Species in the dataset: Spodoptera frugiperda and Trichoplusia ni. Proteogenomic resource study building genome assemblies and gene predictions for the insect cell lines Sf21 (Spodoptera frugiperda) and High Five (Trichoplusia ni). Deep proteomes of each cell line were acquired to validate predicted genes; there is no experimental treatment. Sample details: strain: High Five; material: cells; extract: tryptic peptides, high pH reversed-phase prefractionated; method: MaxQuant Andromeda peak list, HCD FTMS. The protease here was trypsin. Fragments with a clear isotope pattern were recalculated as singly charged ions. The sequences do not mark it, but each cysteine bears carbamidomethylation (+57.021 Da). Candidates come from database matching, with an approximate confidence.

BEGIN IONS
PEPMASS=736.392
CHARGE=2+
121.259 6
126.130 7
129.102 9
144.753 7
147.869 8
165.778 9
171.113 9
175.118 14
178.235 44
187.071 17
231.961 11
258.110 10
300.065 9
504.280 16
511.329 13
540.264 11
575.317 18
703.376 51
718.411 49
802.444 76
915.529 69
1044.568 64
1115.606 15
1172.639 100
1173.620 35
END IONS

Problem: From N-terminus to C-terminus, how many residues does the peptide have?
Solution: 14 amino acid residues.

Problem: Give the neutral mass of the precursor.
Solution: 1470.769 Da, found by subtracting 1.00728 from the m/z and multiplying the difference by 2.

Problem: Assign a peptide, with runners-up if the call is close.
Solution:
1. DALGAELVQAEVTR	confident

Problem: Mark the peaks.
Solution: y1 +R (175.12), y4 +EVT (504.28), y5 +A (575.32), y6 +Q (703.38), y7 +V (802.44), y8 +L (915.53), y9 +E (1044.57), y10 +A (1115.61), y11 +G (1172.64), b2 +DA (187.07), internal-LG (171.11), internal-GAE (258.11)

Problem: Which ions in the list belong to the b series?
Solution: b2.

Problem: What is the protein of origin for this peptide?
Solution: Protein outspread isoform X1 (LOC118266911, A0A9R0D113, Spodoptera frugiperda), residues 1327 to 1340 (shared; other genes: 2).

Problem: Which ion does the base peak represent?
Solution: The annotation at m/z 1172.639 is y11, which stands for the last 11 residues (GAELVQAEVTR), charge 1+.

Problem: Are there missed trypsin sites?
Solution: No missed cleavages.